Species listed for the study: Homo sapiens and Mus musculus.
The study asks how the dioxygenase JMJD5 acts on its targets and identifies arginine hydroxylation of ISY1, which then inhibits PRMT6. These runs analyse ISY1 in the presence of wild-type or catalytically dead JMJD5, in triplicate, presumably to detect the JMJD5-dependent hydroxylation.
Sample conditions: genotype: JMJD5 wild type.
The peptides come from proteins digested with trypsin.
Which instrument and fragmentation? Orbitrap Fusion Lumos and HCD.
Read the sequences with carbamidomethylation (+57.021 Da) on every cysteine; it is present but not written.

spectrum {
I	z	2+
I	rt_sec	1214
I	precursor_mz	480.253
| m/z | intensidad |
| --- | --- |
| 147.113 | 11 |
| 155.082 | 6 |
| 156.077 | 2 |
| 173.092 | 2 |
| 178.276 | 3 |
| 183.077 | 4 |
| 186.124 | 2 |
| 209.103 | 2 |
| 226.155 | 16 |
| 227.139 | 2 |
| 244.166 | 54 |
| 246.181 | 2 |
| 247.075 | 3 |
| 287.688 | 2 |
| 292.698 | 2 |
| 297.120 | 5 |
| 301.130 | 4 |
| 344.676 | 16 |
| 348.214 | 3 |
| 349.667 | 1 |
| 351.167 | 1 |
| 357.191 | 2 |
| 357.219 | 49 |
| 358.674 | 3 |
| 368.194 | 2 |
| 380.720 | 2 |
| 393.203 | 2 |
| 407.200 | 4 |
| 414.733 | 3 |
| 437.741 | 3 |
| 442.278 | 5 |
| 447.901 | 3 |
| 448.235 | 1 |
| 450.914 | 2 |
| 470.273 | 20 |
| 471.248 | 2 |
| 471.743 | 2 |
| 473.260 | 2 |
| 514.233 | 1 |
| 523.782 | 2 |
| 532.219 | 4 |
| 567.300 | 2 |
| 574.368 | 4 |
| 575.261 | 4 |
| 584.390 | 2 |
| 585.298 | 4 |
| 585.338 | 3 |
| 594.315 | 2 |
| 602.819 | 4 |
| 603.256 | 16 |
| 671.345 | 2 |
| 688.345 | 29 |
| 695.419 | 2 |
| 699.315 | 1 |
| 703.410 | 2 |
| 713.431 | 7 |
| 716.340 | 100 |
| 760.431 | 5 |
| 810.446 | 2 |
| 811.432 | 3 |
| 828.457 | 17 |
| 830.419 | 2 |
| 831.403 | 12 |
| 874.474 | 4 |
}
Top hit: MDERALPK (confident, 99%)
Modifications: none; Theoretical neutral mass: 958.4906 Da; Intensity explained: 75%; Backbone bonds with an ion: 7 of 7; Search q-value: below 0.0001; Neutral mass: 958.491 Da; Order taken from the database: none
Fragment assignments: 147.11 -> y1; 244.17 -> y2; 584.39 -> y5; 292.70 -> y5++; 713.43 -> y6; 357.22 -> y6++; 828.46 -> y7; 414.73 -> y7++; 247.08 -> b2; 532.22 -> b4; 603.26 -> b5; 716.34 -> b6; 358.67 -> b6++; 407.20 -> b7++; 226.16 -> y2-H2O; 227.14 -> y2-NH3; 695.42 -> y6-H2O; 348.21 -> y6-H2O++; 810.45 -> y7-H2O; 811.43 -> y7-NH3; 699.32 -> b6-NH3; 349.67 -> b6-H2O++; 575.26 -> a5; 688.35 -> a6; 471.25 -> p-H2O++; 471.74 -> p-NH3++; 357.19 -> int. ERA; 470.27 -> int. ERAL